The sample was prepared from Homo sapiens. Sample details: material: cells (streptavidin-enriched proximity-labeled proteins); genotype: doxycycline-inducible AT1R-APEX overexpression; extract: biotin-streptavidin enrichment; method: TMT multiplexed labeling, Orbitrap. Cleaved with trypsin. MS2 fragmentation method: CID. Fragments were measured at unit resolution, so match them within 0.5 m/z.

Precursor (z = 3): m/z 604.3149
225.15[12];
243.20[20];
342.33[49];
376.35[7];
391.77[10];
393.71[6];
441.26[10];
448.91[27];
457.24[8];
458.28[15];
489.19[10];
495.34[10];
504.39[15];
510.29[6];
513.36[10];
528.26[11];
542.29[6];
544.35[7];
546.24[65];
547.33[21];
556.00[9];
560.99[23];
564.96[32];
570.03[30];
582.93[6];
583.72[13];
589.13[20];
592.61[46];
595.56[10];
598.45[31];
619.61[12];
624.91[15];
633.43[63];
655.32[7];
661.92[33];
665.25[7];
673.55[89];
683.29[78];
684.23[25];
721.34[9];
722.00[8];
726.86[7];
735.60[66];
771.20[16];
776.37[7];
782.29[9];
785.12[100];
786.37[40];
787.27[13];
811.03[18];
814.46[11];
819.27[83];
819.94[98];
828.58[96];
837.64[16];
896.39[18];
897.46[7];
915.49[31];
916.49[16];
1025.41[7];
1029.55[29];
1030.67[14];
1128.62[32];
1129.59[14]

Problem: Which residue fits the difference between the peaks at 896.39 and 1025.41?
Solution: Gap 129.02: glutamate (E), residue mass 129.04.

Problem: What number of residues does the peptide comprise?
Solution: Number of residues: 14.

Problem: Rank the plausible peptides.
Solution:
1. [TMT6plex]-NLSEIENVHGFVSH	99%

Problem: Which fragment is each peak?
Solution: 243.20 y2; 489.19 y4; 546.24 y5; 683.29 y6; 782.29 y7; 391.77 y7²⁺; 896.39 y8; 448.91 y8²⁺; 1025.41 y9; 513.36 y9²⁺; 570.03 y10²⁺; 457.24 b2; 544.35 b3; 393.71 b5²⁺; 915.49 b6; 458.28 b6²⁺; 1029.55 b7; 1128.62 b8; 564.96 b8²⁺; 633.43 b9²⁺; 661.92 b10²⁺; 735.60 b11²⁺; 785.12 b12²⁺; 828.58 b13²⁺; 225.15 y2-H2O; 528.26 y5-H2O; 665.25 y6-H2O; 504.39 y9-H2O²⁺; 560.99 y10-H2O²⁺; 655.32 b4-H2O; 556.00 b8-H2O²⁺; 342.33 y3 or y6²⁺; 598.45 prec-H2O³⁺; 547.33 y5 isotope; 684.23 y6 isotope; 916.49 b6 isotope; 1030.67 b7 isotope; 1129.59 b8 isotope